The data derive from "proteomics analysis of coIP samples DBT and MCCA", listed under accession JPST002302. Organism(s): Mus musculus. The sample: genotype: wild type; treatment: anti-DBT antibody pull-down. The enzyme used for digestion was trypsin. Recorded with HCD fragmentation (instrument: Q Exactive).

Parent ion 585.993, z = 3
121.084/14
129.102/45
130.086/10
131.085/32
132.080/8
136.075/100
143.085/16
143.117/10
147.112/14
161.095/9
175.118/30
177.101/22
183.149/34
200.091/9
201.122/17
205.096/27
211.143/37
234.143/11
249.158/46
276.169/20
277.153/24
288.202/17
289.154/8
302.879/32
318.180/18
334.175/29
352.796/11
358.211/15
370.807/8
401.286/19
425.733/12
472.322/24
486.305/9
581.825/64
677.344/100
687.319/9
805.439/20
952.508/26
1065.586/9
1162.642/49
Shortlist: {"FGLYLPLFKPSASTSK": 0.99}
Elemental formula: C85H130N18O22
Cleavages seen: 9 of 15
Species: Mus musculus
Precursor neutral mass: 1754.957 Da
Peak identities: 677.344 [y7]; 136.075 [immonium Y]; 581.825 [y11^2]; 1162.642 [y11]; 249.158 [int(LY-28)]; 129.102 [y1-18]; 211.143 [int(LP)]; 183.149 [int(LP-28)]; 334.175 [int(GLY)]; 205.096 [b2]; 952.508 [y9]; 277.153 [int(LY)]; 177.101 [a2]; 276.169 [int(FK)]; 805.439 [y8]; 318.180 [b3]; 358.211 [int(PLF)]; 147.112 [y1]; 234.143 [y2]; 130.086 [y1-17]; 1065.586 [y10]; 486.305 [int(PLFK)]